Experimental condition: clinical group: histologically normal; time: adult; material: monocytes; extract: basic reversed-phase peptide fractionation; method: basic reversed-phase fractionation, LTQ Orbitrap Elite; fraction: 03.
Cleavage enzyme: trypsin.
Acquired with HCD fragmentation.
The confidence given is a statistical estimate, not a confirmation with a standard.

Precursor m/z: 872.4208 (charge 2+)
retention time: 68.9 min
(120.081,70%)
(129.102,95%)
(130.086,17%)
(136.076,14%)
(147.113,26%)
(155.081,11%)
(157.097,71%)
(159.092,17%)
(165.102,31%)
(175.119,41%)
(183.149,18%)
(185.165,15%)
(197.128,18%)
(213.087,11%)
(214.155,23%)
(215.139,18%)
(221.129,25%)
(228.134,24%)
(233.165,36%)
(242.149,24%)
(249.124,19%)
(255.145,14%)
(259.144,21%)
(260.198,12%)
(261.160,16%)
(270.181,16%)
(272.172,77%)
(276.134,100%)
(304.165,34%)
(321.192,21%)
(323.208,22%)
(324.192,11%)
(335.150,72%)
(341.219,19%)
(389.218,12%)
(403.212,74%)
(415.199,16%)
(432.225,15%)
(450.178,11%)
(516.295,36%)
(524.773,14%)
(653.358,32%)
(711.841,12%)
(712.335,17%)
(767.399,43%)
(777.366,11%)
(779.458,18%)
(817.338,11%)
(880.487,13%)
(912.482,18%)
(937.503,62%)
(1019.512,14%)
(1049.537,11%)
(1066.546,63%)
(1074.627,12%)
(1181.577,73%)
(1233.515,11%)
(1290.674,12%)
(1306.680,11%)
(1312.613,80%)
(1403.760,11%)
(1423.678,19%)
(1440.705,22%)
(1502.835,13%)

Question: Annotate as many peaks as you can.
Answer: 120.081 = immonium F; 129.102 = a1; 157.097 = b1; 175.119 = y1; 228.134 = int(LN); 255.145 = y2-NH3; 272.172 = y2; 276.134 = int(FQ); 304.165 = b2; 403.212 = y3; 415.199 = b3-NH3; 432.225 = b3; 516.295 = y4; 524.773 = y9-H2O²⁺; 653.358 = y5; 711.841 = y12-H2O²⁺; 767.399 = y6; 880.487 = y7; 937.503 = y8; 1066.546 = y9; 1181.577 = y10; 1312.613 = y11

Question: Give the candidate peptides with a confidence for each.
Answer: [Carbamyl]-IFQMDEGLNHIMPR (almost certain)

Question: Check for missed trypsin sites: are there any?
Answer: Count: 0.